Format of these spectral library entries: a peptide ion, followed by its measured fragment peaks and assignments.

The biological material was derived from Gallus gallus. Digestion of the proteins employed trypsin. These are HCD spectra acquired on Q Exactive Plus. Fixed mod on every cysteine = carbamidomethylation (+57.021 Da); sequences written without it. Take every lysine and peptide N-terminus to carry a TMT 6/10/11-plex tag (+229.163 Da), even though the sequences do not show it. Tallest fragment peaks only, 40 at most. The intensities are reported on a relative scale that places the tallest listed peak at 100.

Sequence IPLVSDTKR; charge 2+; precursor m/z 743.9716
157.1327 2
173.1497 3
175.1189 7 y1
175.1561 5
183.1488 2
229.1673 4
230.1698 78 tag ion
314.2569 2
315.2589 46 a1
342.2516 4
343.2537 65 b1
553.3892 5 b3
572.8463 22 y8 2+
616.4028 2 y3-NH3
633.4241 21 y3
665.4141 3
665.9196 8
711.4031 3
713.9517 4
734.9628 7 precursor-H2O 2+
735.4575 13 precursor-NH3 2+
818.4547 2 y5-NH3
835.4813 5 y5
854.5141 8 b6
934.5467 3 y6
970.5707 4
988.5765 7
1047.6405 2 y7
1084.6525 4
1126.6710 4 y8-H2O
1127.6600 11 y8-NH3
1143.6848 5
1144.4244 2
1144.6873 100 y8
1257.7657 4
1312.7919 2
1313.7902 2
1328.7947 4
1329.8108 11
1330.8055 13
Chance of being right: 0.99

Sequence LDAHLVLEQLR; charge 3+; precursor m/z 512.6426
101.0710 9 imm(Q)
104.0523 8
110.0711 100 imm(H)
112.0869 6 imm(R-NH3)
120.0804 24
136.0755 8
175.1182 21 y1
188.1056 6
189.1061 8
230.1691 45 tag ion
232.1393 7
319.2162 20
319.6923 29
328.2192 10
333.6910 36 b4 2+
343.2536 7 b1
359.2137 6
375.7563 8
376.2751 44
390.2343 9 b5 2+
416.2591 6 y3
433.2950 7
458.2783 57 b2
481.8099 7
482.3126 9
489.3588 17
501.3188 7 a3
528.3218 7
529.3159 51 b3
545.3026 12 y4
637.4180 8
652.4188 14
655.4332 8
658.3831 32 y5
663.4050 7
666.3743 22 b4
702.3894 10
757.4547 41 y6
837.5341 14
870.5320 15 y7
Chance of being right: 0.99

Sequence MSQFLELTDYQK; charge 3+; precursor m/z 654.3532
101.0711 11 imm(Q)
102.0554 16 imm(E)
110.0710 37
120.0807 100 imm(F)
136.0756 47 imm(Y)
159.0910 9
175.1180 11
187.0709 9
197.1286 9 LT-H2O internal
215.1389 14 LT internal
216.0978 9 SQ internal
217.0808 10 TD internal
225.1230 11 LE-H2O internal
230.1699 86 tag ion
243.1337 16 LE internal
248.1809 21
251.1020 12
324.7068 16
361.2072 12 b1
362.1884 10
376.2761 100 y1
389.2257 14
442.2694 13
487.3070 20 y2-NH3
489.3622 10
504.3350 59 y2
507.3143 9
511.3430 24
548.3099 14 a3
576.3006 62 b3
667.3975 42 y3
695.3750 17 a4
723.3680 99 b4
782.4209 38 y4
808.4581 9 a5
818.4691 10
836.4532 41 b5
883.4675 27 y5
937.5006 10 a6
965.4952 59 b6
Chance of being right: 0.99